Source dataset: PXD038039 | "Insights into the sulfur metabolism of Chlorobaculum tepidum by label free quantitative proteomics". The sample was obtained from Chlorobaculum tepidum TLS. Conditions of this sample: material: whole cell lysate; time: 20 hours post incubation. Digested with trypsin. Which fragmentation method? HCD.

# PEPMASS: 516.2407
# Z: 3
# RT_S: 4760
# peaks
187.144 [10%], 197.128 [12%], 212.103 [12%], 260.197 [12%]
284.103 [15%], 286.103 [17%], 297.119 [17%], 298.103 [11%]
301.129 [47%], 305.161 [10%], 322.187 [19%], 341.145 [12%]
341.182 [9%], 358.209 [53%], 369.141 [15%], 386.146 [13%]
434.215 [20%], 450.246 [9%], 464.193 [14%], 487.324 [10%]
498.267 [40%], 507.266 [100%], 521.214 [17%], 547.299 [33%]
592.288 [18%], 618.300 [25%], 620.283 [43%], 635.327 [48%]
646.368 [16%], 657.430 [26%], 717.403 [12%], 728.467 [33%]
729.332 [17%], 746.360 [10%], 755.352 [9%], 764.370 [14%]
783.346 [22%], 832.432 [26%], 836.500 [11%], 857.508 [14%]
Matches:
1. YHYGVYEQGQFR, very strong
Modified residues: none
Intensity explained: 46%
Bonds covered: 9 of 11
Species: Chlorobaculum tepidum
Order taken from the database: Y1-H2, F11-R12
Peaks accounted for:
- 301.129: b2
- 305.161: y2-17
- 322.187: y2
- 450.246: y3
- 464.193: b3
- 507.266: y4
- 521.214: b4
- 592.288: a5
- 618.300: y5-17
- 620.283: b5
- 635.327: y5
- 746.360: y6-18
- 755.352: a6
- 764.370: y6
- 783.346: b6
Probably co-isolated: SSEAGLQVLK (2+), giving y2 260.197, y4 487.324, y6 657.430, y7 728.467, y8 857.508